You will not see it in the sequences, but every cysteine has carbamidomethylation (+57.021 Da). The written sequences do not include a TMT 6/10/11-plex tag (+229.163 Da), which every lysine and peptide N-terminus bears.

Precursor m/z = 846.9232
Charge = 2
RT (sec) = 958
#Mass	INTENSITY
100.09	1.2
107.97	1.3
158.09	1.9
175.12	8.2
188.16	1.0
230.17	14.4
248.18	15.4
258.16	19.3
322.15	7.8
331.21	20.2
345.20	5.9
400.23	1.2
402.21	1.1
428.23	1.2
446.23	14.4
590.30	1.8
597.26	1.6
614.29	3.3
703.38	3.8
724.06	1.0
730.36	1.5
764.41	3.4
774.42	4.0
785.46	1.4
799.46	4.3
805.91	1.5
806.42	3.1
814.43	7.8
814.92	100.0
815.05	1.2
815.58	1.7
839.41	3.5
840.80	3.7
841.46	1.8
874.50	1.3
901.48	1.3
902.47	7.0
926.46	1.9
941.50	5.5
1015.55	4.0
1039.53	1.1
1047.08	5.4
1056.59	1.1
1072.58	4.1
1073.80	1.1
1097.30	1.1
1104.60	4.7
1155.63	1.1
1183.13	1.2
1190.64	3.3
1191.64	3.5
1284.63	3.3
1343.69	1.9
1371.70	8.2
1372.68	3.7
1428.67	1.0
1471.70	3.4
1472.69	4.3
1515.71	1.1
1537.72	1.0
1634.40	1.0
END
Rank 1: DGSTLAQLGPSDM(+15.99)R 99%
Monoisotopic mass: 1691.8351 Da
Explained intensity: 58%
From protein: 1-deoxy-D-xylulose 5-phosphate reductoisomerase (dxr, A0A3T1CI26)
Species: Qipengyuania flava
Neutral mass: 1691.832 Da
Order taken from the database: S3-T4, P10-D12
Peak assignments:
814.92,precursor-CH4SO²⁺
258.16,y2-CH4SO
230.17,intact tag
1371.70,b12
175.12,y1
322.15,y2
902.47,b7
345.20,b1
1072.58,b9
1015.55,b8
774.42,b6
703.38,b5
614.29,y6-CH4SO
926.46,y9-CH4SO
158.09,y1-NH3
1343.69,a12
590.30,b4
402.21,b2

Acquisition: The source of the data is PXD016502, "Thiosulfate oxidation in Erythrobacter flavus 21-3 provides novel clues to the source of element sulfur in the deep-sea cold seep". The sample comes from Qipengyuania flava. Experimental condition: strain: 21-3; genome: CP032228; material: cells; genotype: wild type; medium: 2216E marine broth in artificial seawater. Digestion enzyme: trypsin. Instrument and fragmentation method: Q Exactive Plus, HCD.